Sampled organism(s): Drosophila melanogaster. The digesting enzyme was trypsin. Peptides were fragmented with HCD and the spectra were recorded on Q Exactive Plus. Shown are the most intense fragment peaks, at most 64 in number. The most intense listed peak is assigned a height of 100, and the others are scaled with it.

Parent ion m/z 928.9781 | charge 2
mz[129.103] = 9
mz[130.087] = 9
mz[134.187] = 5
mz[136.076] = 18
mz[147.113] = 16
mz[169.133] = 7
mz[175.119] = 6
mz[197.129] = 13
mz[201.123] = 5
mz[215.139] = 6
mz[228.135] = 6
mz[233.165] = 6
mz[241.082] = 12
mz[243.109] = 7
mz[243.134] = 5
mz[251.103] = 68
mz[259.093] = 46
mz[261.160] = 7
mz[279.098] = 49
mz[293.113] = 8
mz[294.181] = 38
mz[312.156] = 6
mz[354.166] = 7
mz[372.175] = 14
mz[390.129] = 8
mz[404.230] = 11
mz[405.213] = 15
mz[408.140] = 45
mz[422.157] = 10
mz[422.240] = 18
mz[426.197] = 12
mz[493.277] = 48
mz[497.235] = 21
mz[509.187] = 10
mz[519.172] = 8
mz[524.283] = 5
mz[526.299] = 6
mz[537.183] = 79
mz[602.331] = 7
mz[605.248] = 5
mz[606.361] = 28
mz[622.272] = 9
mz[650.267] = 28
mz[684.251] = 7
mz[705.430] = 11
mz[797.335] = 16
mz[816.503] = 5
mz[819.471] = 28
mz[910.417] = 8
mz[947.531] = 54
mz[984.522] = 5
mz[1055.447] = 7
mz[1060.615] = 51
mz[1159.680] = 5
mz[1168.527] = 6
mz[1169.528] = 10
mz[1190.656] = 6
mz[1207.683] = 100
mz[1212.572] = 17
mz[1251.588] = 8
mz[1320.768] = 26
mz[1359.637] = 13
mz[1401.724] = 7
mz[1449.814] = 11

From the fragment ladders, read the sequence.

Precursor m/z 928.9781 at 2+ works out to 1855.942 Da neutral mass.

y series read C-terminus first; origin at water plus a proton (19.018):
y1 147.113: +128.095 = K
y2 294.181: +147.068 = F
y3 422.240: +128.059 = Q
y4 493.277: +71.037 = A
y5 606.361: +113.084 = L/I
y6 705.430: +99.069 = V
y7 819.471: +114.041 = N
y8 947.531: +128.060 = Q
y9 1060.615: +113.084 = L/I
y10 1207.683: +147.068 = F
y11 1320.768: +113.085 = L/I
y12 1449.814: +129.046 = E
What remains between the final y ion and the whole peptide (MH+)? 407.13 = an unresolved gap

The b ladder begins at 1.007 (a proton) and is read from the N-terminus:
b2 279.098: +278.091 = tentatively D + Y, or F + M, or M + M(+15.99), order unknown
b3 408.140: +129.042 = E
b4 537.183: +129.043 = E
b5 650.267: +113.084 = L/I
b6 797.335: +147.068 = F
b7 910.417: +113.082 = L/I
b? 1251.588: +341.171 = an unresolved gap

These steps get as far as {278.091}EELFLQNVLAQFK, leaving the gaps open. Mass does not tell L from I, so L stands for either.

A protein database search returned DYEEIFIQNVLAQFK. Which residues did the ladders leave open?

278.091: DY, 278.090 by calculation
Peptide mass: 1855.936 Da (calculated).

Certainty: almost certain
Peak annotations:
1207.683 y10
537.183 b4
251.103 a2
947.531 y8
1060.615 y9
279.098 b2
493.277 y4
259.093 int. EE
408.140 b3
294.181 y2
606.361 y5
819.471 y7
650.267 b5
1320.768 y11
422.240 y3
136.076 immonium Y
797.335 b6
147.113 y1
405.213 y3-NH3
372.175 int. EEI
241.082 int. EE-H2O
1449.814 y12
404.230 y3-H2O
705.430 y6
422.157 int. YEE
509.187 a4
129.103 y1-H2O
622.272 a5
130.087 y1-NH3
1251.588 b10
293.113 int. YE
519.172 b4-H2O
910.417 b7
390.129 b3-H2O
261.160 int. IF
354.166 int. EEI-H2O
243.109 int. QN
215.139 int. EI-CO
1190.656 y10-NH3
233.165 int. IF-CO
243.134 int. EI